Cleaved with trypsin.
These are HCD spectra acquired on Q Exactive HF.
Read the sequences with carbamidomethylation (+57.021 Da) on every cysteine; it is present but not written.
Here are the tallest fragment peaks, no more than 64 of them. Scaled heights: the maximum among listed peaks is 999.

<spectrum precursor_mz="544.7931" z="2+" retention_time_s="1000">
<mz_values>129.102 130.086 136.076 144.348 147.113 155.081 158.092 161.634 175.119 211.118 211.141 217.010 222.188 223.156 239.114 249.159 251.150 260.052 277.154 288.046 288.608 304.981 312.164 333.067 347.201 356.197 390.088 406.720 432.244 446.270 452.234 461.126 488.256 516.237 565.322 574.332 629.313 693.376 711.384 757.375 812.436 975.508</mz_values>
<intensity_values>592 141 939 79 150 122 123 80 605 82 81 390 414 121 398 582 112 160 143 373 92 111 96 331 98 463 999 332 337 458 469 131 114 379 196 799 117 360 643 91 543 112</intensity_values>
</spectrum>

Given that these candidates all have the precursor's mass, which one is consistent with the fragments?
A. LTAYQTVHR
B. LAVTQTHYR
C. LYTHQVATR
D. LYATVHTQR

Candidate C, LYTHQVATR. In terms of matched b and y ions, the counts are 3 for A, 3 for B, 11 for C and 6 for D.

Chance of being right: 0.99
What each peak is: y1 = 175.12 | y3 = 347.20 | y4 = 446.27 | y5 = 574.33 | y6 = 711.38 | y6^2+ = 356.20 | y7 = 812.44 | y7^2+ = 406.72 | y8 = 975.51 | y8^2+ = 488.26 | b2 = 277.15 | y1-NH3 = 158.09 | y6-H2O = 693.38 | a2 = 249.16 | int(TH-CO) = 211.12 | int(TH) = 239.11 | immonium Y = 136.08